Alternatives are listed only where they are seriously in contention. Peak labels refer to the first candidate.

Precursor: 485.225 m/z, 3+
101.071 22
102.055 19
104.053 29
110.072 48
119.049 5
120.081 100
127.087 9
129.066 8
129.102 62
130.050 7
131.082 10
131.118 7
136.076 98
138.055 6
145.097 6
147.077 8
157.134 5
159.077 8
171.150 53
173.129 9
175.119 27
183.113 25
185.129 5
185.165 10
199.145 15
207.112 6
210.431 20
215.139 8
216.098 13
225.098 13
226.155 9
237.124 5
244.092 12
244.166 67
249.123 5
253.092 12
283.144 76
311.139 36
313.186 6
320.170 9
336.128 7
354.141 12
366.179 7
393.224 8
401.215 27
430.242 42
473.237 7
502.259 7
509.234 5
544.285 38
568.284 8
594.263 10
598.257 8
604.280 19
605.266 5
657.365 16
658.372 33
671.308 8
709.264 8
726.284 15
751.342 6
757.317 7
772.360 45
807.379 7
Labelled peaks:
244.166  y2 +PK
473.237  y4 +ND
237.124  y4²⁺
604.280  y5 +M
751.342  y6 +F
159.077  b2 +GT
129.102  y1-H2O
226.155  y2-H2O
131.082  a2
104.053  imm. M
120.081  imm. F
Possible peptides: {"GTIATGDSFMNDPK": "90%"}
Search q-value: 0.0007 | Taxon: Bacillus subtilis

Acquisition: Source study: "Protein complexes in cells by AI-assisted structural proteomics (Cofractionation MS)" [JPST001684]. The specimen is from Bacillus subtilis subsp. subtilis str. 168. Sample conditions: strain: 168. enzyme=trypsin. Analysis was carried out on Q Exactive.